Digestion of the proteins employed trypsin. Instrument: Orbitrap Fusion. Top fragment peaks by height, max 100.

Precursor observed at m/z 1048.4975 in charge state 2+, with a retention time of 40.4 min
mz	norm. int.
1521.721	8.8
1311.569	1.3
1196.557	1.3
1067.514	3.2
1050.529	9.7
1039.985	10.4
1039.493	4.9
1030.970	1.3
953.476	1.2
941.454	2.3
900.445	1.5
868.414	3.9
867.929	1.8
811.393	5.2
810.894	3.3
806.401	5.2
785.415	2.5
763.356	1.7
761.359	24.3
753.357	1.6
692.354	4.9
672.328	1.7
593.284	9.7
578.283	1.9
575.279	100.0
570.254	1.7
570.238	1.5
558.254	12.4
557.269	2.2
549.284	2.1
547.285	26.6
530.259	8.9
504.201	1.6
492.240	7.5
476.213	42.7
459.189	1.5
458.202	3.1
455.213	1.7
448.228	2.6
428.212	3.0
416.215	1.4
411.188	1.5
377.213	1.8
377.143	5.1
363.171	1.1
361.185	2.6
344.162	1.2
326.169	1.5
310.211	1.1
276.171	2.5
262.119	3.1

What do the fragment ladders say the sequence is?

The precursor sits at m/z 1048.4975 with charge 2+, so the neutral mass is 2094.980 Da.

y ions read from the C-terminal end; the starting point is water plus a proton (19.018):
y2 276.171: +257.153 = a mass that would fit E + K, or R + T
y3 377.213: +101.042 = T
y4 492.240: +115.027 = D
y5 593.284: +101.044 = T
y6 692.354: +99.070 = V
y7 806.401: +114.047 = N
y8 953.476: +147.075 = F
y9 1067.514: +114.038 = N
y10 1196.557: +129.043 = E
y11 1311.569: +115.012 = D
y13 1521.721: +210.152 = a mass that would fit L/I + P
Spacing between the final y ion and MH+: 574.27 = an open gap

b-ion ladder, read starting at the N-terminus, from a single proton (1.007):
b ion 476.213: +475.206 = an open gap
b ion 575.279: +99.066 = V
b ion 672.328: +97.049 = P
b ion 785.415: +113.087 = L/I
b ion 900.445: +115.030 = D

Combined: <475.206>VPLDENFNVTDT<257.153>. These steps give only the mass of each gap. L is written for L/I.

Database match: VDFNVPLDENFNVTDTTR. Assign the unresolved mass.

- VDFN: calculated 475.207, observed 475.206
- TR: calculated 257.149, observed 257.153
The peptide's calculated mass is 2094.986 Da.

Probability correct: 0.99
Fragment assignments:
262.119: int(FN)
276.171: y2
310.211: int(VPL)
326.169: int(PLD)
344.162: b3-H2O
361.185: int(FNV)
377.143: int(DFN)
377.213: y3
455.213: int(PLDE)
458.202: b4-H2O
459.189: b4-NH3
476.213: b4
492.240: y4
547.285: a5
557.269: b5-H2O
558.254: b5-NH3
575.279: b5
593.284: y5
672.328: b6
692.354: y6
761.359: y13 2+
785.415: b7
806.401: y7
810.894: y14 2+
811.393: y14 2+ 13C
867.929: y15 2+
900.445: b8
941.454: y16 2+
953.476: y8
1039.493: p-H2O 2+
1039.985: p-NH3 2+
1067.514: y9
1196.557: y10
1311.569: y11
1521.721: y13